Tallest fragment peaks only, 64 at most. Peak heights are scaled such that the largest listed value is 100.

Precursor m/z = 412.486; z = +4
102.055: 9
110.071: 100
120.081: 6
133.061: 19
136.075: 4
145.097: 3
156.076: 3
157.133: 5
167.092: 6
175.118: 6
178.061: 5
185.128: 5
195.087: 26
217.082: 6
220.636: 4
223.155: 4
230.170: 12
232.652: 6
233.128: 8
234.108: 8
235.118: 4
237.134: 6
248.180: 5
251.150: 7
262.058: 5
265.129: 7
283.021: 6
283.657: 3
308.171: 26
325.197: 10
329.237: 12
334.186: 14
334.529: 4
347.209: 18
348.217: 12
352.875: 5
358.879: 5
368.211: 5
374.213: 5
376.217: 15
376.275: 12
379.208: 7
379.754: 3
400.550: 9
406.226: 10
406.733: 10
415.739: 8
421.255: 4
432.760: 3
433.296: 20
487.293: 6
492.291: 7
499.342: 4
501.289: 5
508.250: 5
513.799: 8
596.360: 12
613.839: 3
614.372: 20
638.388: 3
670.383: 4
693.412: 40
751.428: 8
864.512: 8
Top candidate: LGHIAEPVHPYGK[+229.1629], probability 0.99
Molecular formula: C74[13C]4H120N19[15N]O19
Theoretical neutral mass: 1645.9143 Da
Explained intensity: 58%
Cleavages seen: 9 of 12
Measured neutral mass: 1645.915 Da
What each peak is: 102.055 immonium E | 110.071 immonium H | 136.075 immonium Y | 157.133 int IA-CO | 167.092 int GH-CO | 185.128 int IA | 195.087 int GH | 223.155 int HI-CO | 230.170 tag ion | 235.118 int HP | 237.134 int VH | 251.150 int HI | 308.171 b3 | 334.186 int PVH | 347.209 y4(2+) | 376.275 y1 | 379.208 int GHIA | 415.739 y5(2+) | 421.255 b4 | 433.296 y2 | 492.291 b5 | 513.799 y7(2+) | 596.360 y3 | 613.839 y9(2+) | 670.383 y10(2+) | 693.412 y4

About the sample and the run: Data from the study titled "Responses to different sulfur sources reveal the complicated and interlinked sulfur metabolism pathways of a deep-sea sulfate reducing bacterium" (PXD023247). The sample was obtained from Oceanidesulfovibrio marinus. Recorded for this sample: run type: fraction series; strain: CS1; material: cells. The protease used was trypsin. Run on Q Exactive Plus, fragmented with HCD.